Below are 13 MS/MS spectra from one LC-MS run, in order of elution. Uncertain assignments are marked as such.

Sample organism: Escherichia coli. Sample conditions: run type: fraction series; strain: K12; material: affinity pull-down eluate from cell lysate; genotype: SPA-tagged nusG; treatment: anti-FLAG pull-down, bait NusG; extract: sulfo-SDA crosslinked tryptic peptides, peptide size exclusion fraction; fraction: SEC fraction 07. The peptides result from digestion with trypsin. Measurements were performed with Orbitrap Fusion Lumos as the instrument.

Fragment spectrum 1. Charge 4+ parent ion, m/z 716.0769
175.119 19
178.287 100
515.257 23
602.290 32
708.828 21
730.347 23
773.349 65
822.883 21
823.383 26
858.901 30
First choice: LVAHFAEHHGDAMEVAQC(+57.02)QQSPNER, probability 0.90
Chemical formula: C119H181N39O40S2; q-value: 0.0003
Fragment matches:
y1: 175.119
y4: 515.257
y5: 602.290
b13²⁺: 708.828
y6: 730.347
b14²⁺: 773.349
b15²⁺: 822.883
b15²⁺ isotope: 823.383

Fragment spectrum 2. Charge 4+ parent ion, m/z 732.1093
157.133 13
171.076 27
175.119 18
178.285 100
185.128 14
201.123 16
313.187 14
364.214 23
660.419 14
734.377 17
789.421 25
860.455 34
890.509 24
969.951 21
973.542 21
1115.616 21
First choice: LAQMQQLSHQDDDSAAAAALAAQTGERK, probability 0.60
Fragment matches:
a2: 157.133
b2: 185.128
b3: 313.187
y7: 789.421
y8: 860.455
y9: 973.542
y11: 1115.616

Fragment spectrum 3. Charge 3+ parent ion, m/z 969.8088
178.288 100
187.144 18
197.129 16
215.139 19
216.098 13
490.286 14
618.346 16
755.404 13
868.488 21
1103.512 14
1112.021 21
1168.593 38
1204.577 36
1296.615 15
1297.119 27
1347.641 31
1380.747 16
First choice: LTTGGAAIC(+57.02)EQC(+57.02)HQLVGQDLHQELTK, probability 0.90
Chemical formula: C121H199N37O42S2; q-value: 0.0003
Fragment matches:
a2: 187.144
b2-H2O: 197.129
b2: 215.139
TGG internal: 216.098
y4: 490.286
y5: 618.346
y6: 755.404
y7: 868.488
y18-NH3²⁺: 1103.512
y18²⁺: 1112.021
y10: 1168.593
y23²⁺: 1296.615
y23²⁺ isotope: 1297.119
y12: 1380.747

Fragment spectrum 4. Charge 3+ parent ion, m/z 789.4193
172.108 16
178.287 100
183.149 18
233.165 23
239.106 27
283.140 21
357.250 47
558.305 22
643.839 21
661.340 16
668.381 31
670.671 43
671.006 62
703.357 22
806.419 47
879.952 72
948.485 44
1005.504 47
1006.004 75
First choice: FIC(+57.02)DRPLEVRPVEFHNPLK, probability 0.90
Chemical formula: C108H168N30O28S; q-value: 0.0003
Fragment matches:
a2: 233.165
y3: 357.250
b10²⁺: 643.839
y11²⁺: 668.381
b13²⁺: 806.419
b14²⁺: 879.952
b15²⁺: 948.485
b16²⁺: 1005.504
b16²⁺ isotope: 1006.004

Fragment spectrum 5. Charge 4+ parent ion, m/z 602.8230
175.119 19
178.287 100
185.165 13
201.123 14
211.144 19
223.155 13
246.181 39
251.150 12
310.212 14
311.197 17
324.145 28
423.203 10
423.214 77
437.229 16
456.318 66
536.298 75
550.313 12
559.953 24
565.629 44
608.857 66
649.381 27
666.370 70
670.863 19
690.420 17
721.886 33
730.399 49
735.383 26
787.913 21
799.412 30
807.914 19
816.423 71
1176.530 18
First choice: VWHILQGDQDLREQYAPLVK, probability 0.99
Chemical formula: C110H170N30O31; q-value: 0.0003
Fragment matches:
PL internal: 211.144
HI-CO internal: 223.155
y2: 246.181
HI internal: 251.150
PLV internal: 310.212
WH internal: 324.145
b3: 423.214
WHI internal: 437.229
y4: 456.318
b4: 536.298
WHIL internal: 550.313
y10²⁺: 608.857
b5: 649.381
y11²⁺: 666.370
y6: 690.420
y12-NH3²⁺: 721.886
y12²⁺: 730.399
y13²⁺: 787.913
y14-NH3²⁺: 807.914
y14²⁺: 816.423

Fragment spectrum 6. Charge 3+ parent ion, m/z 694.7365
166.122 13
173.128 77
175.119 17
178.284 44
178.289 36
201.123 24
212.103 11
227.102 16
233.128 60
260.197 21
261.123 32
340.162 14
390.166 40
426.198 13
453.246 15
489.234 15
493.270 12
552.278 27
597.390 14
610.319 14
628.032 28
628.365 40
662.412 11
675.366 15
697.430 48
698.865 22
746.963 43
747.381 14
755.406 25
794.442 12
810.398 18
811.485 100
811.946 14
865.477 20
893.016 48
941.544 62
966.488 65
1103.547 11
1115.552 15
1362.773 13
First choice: TVPYEVAEIRPQVGGIIIK, probability 0.90
Chemical formula: C96H160N24O27; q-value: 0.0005
Fragment matches:
a2: 173.128
b2: 201.123
y2: 260.197
PYE internal: 390.166
VPYE internal: 489.234
y11²⁺: 597.390
y17³⁺: 628.032
y17³⁺ isotope: 628.365
y13²⁺: 697.430
y14²⁺: 746.963
y15²⁺: 811.485
y16²⁺: 893.016
y17²⁺: 941.544

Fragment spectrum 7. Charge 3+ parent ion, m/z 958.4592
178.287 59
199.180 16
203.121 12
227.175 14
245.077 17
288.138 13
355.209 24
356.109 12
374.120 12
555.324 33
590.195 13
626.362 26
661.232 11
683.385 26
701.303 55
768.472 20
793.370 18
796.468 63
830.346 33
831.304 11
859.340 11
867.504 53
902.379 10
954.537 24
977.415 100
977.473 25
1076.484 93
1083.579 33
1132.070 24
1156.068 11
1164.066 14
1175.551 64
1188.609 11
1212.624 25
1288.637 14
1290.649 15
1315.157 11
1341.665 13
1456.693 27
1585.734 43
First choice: ARDIVAGIASEEEDEIVVFEGC(+57.02)EHAK, probability 0.99
Chemical formula: C122H193N33O45S; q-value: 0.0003
Fragment matches:
ED internal: 245.077
y3: 355.209
EED-H2O internal: 356.109
EED internal: 374.120
b5: 555.324
b6: 626.362
b7: 683.385
y6: 701.303
a8: 768.472
b15²⁺: 793.370
b8: 796.468
y7: 830.346
b9: 867.504
b10: 954.537
y8: 977.415
y9: 1076.484
b11: 1083.579
y10: 1175.551
b12: 1212.624
y11: 1288.637
b13: 1341.665
b14: 1456.693
b15: 1585.734

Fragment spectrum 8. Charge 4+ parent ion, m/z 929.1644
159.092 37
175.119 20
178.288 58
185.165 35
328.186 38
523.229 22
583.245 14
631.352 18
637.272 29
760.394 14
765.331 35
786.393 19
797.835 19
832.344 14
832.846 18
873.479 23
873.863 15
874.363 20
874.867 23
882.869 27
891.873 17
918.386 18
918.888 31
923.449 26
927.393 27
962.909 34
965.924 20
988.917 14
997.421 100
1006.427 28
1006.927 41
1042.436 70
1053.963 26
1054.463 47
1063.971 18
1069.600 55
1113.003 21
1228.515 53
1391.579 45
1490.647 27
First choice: MYFLTAHHC(+57.02)GM(+15.99)GTASTAASIVVYWNYQNSTC(+57.02)R, probability 0.50; alternatively M(+15.99)YFLTAHHC(+57.02)GMGTASTAASIVVYWNYQNSTC(+57.02)R, probability 0.35
Positional isomers that this scan does not fully resolve.
Fragment matches (first sequence):
imm. W: 159.092
y1: 175.119
y4: 523.229
y5: 637.272
y6: 765.331
b14²⁺: 797.835
b15-H2O²⁺: 832.344
b15-H2O²⁺ isotope: 832.846
b16-H2O²⁺: 882.869
b16²⁺: 891.873
b17-H2O²⁺: 918.386
b17-H2O²⁺ isotope: 918.888
b17²⁺: 927.393
b18²⁺: 962.909
b19-H2O²⁺: 997.421
b19²⁺: 1006.427
b19²⁺ isotope: 1006.927
y8: 1042.436
b20-H2O²⁺: 1053.963
b20-H2O²⁺ isotope: 1054.463
y9: 1228.515
y10: 1391.579
y11: 1490.647

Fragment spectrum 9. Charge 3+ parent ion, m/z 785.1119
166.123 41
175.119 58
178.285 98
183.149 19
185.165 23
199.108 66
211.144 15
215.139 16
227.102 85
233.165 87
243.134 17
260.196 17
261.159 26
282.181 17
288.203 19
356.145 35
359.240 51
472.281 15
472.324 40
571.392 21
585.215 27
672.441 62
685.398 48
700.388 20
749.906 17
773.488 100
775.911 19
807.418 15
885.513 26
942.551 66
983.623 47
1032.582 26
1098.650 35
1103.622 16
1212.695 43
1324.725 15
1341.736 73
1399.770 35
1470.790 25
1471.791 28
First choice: LVSVNALSVAPAQAFTVPEVGKR, probability 0.90
Chemical formula: C106H177N29O31; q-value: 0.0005
Fragment matches:
y1: 175.119
a2: 185.165
b3-H2O: 282.181
y6: 685.398
y13²⁺: 700.388
y8: 885.513
y9: 1032.582
y10: 1103.622
y13: 1399.770

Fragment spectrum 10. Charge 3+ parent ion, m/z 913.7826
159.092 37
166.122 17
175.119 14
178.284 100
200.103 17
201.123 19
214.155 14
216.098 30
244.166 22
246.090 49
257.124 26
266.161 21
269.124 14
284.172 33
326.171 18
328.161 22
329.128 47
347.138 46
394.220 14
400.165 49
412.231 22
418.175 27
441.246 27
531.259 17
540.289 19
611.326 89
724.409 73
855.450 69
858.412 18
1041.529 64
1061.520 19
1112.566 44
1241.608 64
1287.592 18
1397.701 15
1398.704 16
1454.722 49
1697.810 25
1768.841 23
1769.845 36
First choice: MNTALAQQIANEGGVEAWMIAQQHK, probability 0.99
Chemical formula: C117H187N35O37S2; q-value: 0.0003
Fragment matches:
imm. W: 159.092
AQ internal: 200.103
NT internal: 216.098
b2: 246.090
QQ internal: 257.124
y2-H2O: 266.161
y2: 284.172
AQQ internal: 328.161
b3-H2O: 329.128
b3: 347.138
y3-H2O: 394.220
b4-H2O: 400.165
y3: 412.231
b4: 418.175
LAQQ internal: 441.246
b5: 531.259
y4: 540.289
y5: 611.326
y6: 724.409
y7: 855.450
b8: 858.412
y8: 1041.529
y9: 1112.566
y10: 1241.608
y12: 1397.701
y12 isotope: 1398.704
y13: 1454.722
y15: 1697.810
y16: 1768.841
y16 isotope: 1769.845

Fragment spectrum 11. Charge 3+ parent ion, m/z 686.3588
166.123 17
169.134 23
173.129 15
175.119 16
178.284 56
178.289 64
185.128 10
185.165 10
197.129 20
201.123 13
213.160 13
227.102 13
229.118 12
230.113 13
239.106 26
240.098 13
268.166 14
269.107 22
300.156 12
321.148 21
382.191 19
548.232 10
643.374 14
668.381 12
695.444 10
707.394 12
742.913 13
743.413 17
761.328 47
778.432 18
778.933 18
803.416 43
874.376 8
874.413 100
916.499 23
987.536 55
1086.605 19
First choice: MHITYDLPVAIDDIIEAK, probability 0.90
Chemical formula: C93H149N21O29S; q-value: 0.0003
Fragment matches:
PV-CO internal: 169.134
AI internal: 185.128
PV internal: 197.129
y2-NH3: 201.123
DL internal: 229.118
PVA internal: 268.166
b2: 269.107
AID internal: 300.156
b3: 382.191
b6: 761.328
y7: 803.416
b7: 874.413
y8: 916.499
y9: 987.536
y10: 1086.605

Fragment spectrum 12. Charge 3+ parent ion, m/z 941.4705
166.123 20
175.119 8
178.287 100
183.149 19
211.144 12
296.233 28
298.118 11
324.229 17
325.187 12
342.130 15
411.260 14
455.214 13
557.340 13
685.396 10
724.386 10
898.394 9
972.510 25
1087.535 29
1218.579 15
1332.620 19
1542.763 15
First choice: EWQPDEIIVGLPLNMDGTEQPLTAR, probability 0.90
Chemical formula: C124H196N32O41S; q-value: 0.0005
Fragment matches:
y1: 175.119
b2-H2O: 298.118
LPL internal: 324.229
PLN internal: 325.187
PDE internal: 342.130
PDEI internal: 455.214
y5: 557.340
y6: 685.396
b7: 898.394
y9: 972.510
y10: 1087.535
y11: 1218.579
y12: 1332.620
y14: 1542.763

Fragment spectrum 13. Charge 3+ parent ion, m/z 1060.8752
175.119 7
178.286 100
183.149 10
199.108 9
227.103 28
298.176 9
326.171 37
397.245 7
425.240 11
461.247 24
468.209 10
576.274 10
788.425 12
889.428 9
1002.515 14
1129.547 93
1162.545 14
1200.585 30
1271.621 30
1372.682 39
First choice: GPLLESYEIC(+57.02)PIPEVVLAAPEDLVDSAQR, probability 0.90
Chemical formula: C141H226N34O47S; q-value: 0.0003
Fragment matches:
y1: 175.119
PE-CO internal: 199.108
PE internal: 227.103
PEV internal: 326.171
PEVV internal: 425.240
y4: 461.247
y5: 576.274
y7: 788.425
b8: 889.428
b9: 1002.515
y10: 1129.547
b10: 1162.545
y11: 1200.585
y12: 1271.621
b12: 1372.682